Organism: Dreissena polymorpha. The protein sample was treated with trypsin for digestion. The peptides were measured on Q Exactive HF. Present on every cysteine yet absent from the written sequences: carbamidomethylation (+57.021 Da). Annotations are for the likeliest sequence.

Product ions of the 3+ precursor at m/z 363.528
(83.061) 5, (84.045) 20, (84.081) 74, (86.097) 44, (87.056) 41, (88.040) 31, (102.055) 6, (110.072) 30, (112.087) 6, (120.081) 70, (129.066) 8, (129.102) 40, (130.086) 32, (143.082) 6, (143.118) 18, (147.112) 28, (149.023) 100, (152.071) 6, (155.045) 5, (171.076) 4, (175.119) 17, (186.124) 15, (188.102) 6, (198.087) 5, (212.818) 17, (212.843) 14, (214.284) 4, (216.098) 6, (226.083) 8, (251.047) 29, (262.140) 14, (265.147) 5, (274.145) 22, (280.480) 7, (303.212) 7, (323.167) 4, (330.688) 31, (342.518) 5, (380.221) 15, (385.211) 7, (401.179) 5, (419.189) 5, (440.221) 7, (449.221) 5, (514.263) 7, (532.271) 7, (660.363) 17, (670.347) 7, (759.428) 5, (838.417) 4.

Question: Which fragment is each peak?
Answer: {"84.045": "immonium E-H2O", "84.081": "immonium K-NH3", "86.097": "immonium L/I", "87.056": "a1", "88.040": "immonium D", "102.055": "immonium E", "112.087": "immonium R-NH3", "129.102": "y1-H2O", "130.086": "y1-NH3", "147.112": "y1", "188.102": "a2", "198.087": "b2-H2O", "216.098": "b2", "262.140": "y2", "274.145": "y4^2+", "330.688": "y5^2+", "380.221": "y6^2+", "401.179": "internal RED", "514.263": "internal LRED", "660.363": "y5", "759.428": "y6"}

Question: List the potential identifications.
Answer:
  NTNVLREDK 99%

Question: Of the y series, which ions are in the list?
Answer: y1, y2, y4, y5 and y6.

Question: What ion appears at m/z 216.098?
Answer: The peak at m/z 216.098 comes from b2, that is, the first 2 residues (NT), charge 1+.